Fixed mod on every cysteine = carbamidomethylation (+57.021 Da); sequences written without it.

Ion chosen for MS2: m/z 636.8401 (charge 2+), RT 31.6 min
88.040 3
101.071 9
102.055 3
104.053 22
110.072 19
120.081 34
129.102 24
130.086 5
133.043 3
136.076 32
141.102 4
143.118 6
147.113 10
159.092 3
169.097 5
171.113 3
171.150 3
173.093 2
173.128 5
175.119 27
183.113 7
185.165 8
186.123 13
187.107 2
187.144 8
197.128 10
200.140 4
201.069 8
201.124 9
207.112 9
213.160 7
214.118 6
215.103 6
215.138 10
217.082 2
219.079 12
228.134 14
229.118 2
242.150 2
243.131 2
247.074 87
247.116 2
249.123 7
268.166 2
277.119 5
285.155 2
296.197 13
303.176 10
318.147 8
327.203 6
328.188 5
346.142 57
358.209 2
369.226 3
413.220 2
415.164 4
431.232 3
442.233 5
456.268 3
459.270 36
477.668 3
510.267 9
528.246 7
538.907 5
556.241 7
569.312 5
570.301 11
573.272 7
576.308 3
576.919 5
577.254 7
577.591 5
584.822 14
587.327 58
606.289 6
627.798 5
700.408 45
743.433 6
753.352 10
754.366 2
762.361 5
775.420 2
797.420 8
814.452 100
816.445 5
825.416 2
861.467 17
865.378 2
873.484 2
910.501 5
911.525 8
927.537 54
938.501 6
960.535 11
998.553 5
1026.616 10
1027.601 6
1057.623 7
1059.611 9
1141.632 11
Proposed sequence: MDVLNIQGVQR [0.99]
Calculated mass: 1271.6656 Da
Protein: Cytoplasmic dynein 1 heavy chain 1 (DYNC1H1, Q14204)
Taxon: Homo sapiens
Residues the ladder does not order: G8-V9
Marked peaks:
* 814.452 = y7
* 247.074 = b2
* 587.327 = y5
* 346.142 = b3
* 927.537 = y8
* 700.408 = y6
* 459.270 = y4
* 175.119 = y1
* 104.053 = imm(M)
* 228.134 = LN internal
* 219.079 = a2
* 1141.632 = y10
* 570.301 = y5-NH3
* 303.176 = y2
* 1026.616 = y9
* 101.071 = imm(Q)
* 185.165 = VL-CO internal
* 318.147 = a3
* 797.420 = y7-NH3
* 556.241 = b5-NH3
* 573.272 = b5
* 213.160 = VL internal
* 327.203 = VLN internal
* 215.103 = DV internal
* 328.188 = DVL internal
* 442.233 = DVLN internal
* 910.501 = y8-NH3
* 200.140 = LN-CO internal
* 88.040 = imm(D)
* 187.107 = DV-CO internal
* 242.150 = IQ internal
* 285.155 = QGV internal

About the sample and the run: Sample source (organism): Homo sapiens. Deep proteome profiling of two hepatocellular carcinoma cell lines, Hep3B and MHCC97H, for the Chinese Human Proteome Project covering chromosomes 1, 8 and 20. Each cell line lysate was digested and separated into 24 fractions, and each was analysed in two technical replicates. Experimental condition: run type: fraction series; strain: Hep3B; material: cells; health: hepatocellular carcinoma; method: Q Exactive, data-dependent LC-MS/MS; fraction: fraction 9. Tandem mass spectra were obtained by HCD.